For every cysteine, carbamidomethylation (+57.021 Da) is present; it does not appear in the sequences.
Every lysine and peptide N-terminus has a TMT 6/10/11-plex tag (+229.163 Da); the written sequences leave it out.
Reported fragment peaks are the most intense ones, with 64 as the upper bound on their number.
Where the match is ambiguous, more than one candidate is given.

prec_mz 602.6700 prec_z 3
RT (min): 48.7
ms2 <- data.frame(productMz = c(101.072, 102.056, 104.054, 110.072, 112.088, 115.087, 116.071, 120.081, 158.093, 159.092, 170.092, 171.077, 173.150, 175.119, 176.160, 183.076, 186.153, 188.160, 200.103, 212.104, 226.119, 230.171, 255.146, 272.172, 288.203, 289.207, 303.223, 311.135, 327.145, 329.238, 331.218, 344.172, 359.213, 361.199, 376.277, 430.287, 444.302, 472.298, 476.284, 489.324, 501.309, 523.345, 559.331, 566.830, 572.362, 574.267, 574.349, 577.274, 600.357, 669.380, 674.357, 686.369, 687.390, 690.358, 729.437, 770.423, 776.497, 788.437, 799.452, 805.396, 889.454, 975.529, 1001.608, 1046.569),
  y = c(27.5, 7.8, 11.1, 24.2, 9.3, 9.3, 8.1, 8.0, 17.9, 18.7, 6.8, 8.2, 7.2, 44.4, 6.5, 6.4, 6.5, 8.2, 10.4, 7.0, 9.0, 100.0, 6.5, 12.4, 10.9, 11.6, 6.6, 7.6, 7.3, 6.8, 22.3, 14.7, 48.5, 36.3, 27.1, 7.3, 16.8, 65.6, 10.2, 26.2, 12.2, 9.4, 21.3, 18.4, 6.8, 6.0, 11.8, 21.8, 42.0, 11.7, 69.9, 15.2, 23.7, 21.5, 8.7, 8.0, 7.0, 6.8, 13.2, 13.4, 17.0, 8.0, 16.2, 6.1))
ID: TIDDMPQFKPR - very likely, 90%
Molecular formula: C75[13C]8H134N18[15N]2O22S | Theoretical neutral mass: 1804.9911 Da | Intensity explained: 40% | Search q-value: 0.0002 | Measured neutral mass: 1804.988 Da
Fragment assignments: 101.072 (immonium Q), 104.054 (immonium M), 112.088 (immonium R-NH3), 120.081 (immonium F), 158.093 (y1-NH3), 175.119 (y1), 230.171 (whole tag), 255.146 (y2-NH3), 272.172 (y2), 303.223 (a1), 331.218 (b1), 444.302 (b2), 501.309 (y6^2), 559.331 (b3), 566.830 (y7^2), 674.357 (b4), 776.497 (y4), 805.396 (b5), 1001.608 (y6)
Probable second peptide in the scan: ELQSTQAQLSEWR (3+, m/z 602.32): 361.199 (y2), 472.298 (b2), 577.274 (y4), 600.357 (b3), 687.390 (b4), 690.358 (y5), 788.437 (b5), 889.454 (y7)

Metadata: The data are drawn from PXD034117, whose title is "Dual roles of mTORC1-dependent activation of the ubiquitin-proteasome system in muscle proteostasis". Material from Mus musculus was analysed. The sample: material: skeletal muscle. Cleaved with trypsin. Recorded on Q Exactive HF.